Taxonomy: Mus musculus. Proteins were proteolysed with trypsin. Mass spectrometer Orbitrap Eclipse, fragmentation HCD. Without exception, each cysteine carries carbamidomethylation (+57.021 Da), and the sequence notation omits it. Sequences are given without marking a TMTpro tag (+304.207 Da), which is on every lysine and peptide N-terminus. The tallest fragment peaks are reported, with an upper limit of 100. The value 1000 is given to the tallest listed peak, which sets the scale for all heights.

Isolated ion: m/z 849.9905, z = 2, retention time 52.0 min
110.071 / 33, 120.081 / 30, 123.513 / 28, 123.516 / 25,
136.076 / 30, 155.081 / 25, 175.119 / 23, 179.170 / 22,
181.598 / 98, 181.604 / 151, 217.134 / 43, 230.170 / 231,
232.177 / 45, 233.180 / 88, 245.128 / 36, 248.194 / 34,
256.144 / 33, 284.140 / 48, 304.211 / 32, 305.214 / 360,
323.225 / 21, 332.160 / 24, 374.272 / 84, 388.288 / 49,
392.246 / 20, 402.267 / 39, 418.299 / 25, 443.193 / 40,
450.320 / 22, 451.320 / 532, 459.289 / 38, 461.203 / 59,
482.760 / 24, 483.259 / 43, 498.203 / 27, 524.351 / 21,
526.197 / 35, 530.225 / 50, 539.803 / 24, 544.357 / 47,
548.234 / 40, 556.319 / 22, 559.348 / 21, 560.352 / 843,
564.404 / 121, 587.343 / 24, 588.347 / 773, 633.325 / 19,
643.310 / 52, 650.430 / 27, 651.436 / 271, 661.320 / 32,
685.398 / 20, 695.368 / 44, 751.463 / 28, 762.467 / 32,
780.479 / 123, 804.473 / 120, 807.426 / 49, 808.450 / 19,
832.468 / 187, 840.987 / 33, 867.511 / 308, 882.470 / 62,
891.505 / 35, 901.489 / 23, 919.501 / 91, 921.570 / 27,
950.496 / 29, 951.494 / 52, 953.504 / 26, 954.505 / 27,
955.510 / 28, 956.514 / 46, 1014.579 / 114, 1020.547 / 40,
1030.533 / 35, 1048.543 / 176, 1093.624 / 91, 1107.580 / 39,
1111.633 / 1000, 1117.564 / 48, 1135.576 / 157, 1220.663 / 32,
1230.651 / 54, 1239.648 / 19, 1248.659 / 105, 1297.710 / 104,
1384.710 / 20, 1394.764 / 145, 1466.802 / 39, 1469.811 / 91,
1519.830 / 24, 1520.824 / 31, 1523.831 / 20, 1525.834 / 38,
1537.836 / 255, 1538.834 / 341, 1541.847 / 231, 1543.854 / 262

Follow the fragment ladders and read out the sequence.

The precursor at m/z 849.9905 with charge 2+ has a neutral mass of 1697.966 Da.

From a start of water plus a proton (19.018), the y ions read from the C-terminal end:
y1 451.320: +432.302 = K(+304.21)
y2 564.404: +113.084 = L/I
y3 651.436: +87.032 = S
y4 780.479: +129.043 = E
y5 867.511: +87.032 = S
y6 1014.579: +147.068 = F
y7 1111.633: +97.054 = P
y8 1297.710: +186.077 = W
Last y ion to whole peptide (MH+): 401.26 = P with the terminal +304.21

The b series goes from the N-terminus, and its starting value is a proton (1.007):
b1 402.267: +401.260 = P with the terminal +304.21
b2 588.347: +186.080 = W
b3 685.398: +97.051 = P
b4 832.468: +147.070 = F
b5 919.501: +87.033 = S
b6 1048.543: +129.042 = E
b7 1135.576: +87.033 = S
b8 1248.659: +113.083 = L/I
Mass difference, last b ion to MH+ minus H2O: 432.30 = K(+304.21)

Matched to PWPFSESIK, 1697.964 Da calc. The ladders do not distinguish L from I.

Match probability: 99%
Matched peaks: 1111.633 y7, 560.352 a2, 588.347 b2, 451.320 y1, 305.214 cleaved tag, 867.511 y5, 651.436 y3, 832.468 b4, 1048.543 b6, 1135.576 b7, 780.479 y4, 564.404 y2, 804.473 a4, 1014.579 y6, 1248.659 b8, 1297.710 y8, 919.501 b5, 1093.624 y7-H2O, 374.272 a1, 461.203 int PFSE, 1230.651 b8-H2O, 284.140 int WP, 1117.564 b7-H2O, 217.134 int PF-CO, 548.234 int PFSES, 1020.547 a6, 402.267 b1, 1107.580 a7, 245.128 int PF, 1030.533 b6-H2O, 891.505 a5, 840.987 precursor-H2O++, 256.144 int WP-CO, 661.320 int PFSESI, 762.467 y4-H2O, 1220.663 a8, 120.081 F immonium, 332.160 int PFS, 901.489 b5-H2O, 556.319 y7++, 685.398 b3